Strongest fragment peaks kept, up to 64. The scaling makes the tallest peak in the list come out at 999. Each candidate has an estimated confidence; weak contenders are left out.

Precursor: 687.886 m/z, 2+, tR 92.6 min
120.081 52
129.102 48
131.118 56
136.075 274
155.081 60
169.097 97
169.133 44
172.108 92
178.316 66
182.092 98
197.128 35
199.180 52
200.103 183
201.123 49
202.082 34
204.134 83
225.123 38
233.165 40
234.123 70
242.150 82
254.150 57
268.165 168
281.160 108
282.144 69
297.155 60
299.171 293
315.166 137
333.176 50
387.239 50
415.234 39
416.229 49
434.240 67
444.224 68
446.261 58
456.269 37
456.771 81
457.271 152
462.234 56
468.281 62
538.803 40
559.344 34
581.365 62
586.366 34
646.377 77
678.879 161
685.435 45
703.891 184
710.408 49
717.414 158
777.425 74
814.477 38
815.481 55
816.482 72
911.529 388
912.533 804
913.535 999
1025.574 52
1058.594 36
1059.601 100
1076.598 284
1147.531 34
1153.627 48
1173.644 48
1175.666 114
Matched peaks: y1-H2O = 129.102; Y immonium = 136.075; internal PV-CO = 169.133; a2 = 172.108; b2-H2O = 182.092; internal PV = 197.128; b2 = 200.103; internal SL = 201.123; y2 = 204.134; internal PVA = 268.165; b3-H2O = 281.160; b3-NH3 = 282.144; b3 = 299.171; y3-H2O = 315.166; y3 = 333.176; a4 = 434.240; b4-H2O = 444.224; y4 = 446.261; y9++ = 457.271; b4 = 462.234; internal PVASL = 468.281; y10++ = 538.803; y5 = 559.344; internal PVASLI = 581.365; y6 = 646.377; precursor-H2O++ = 678.879; y7 = 717.414; y8 = 816.482; y9 = 913.535; b10-NH3 = 1025.574; y10-H2O = 1058.594; y10 = 1076.598; b11-H2O = 1153.627; y11 = 1175.666
Interpretation: QAVYPVASLIEGK, probability 0.99
Modifications: none
Theoretical neutral mass: 1373.7555 Da
Bonds covered: 10 of 12
Neutral mass: 1373.757 Da
Termini: one end was not made by the enzyme
Residues whose order the peaks leave open: Q1-A2, G12-K13

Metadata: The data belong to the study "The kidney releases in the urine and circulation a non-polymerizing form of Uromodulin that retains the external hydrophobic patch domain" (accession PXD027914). Conditions of this sample: organism: Homo sapiens; method: Orbitrap Fusion Lumos, trypsin digest, EThcD. The protease used was trypsin. The method of fragmentation was HCD.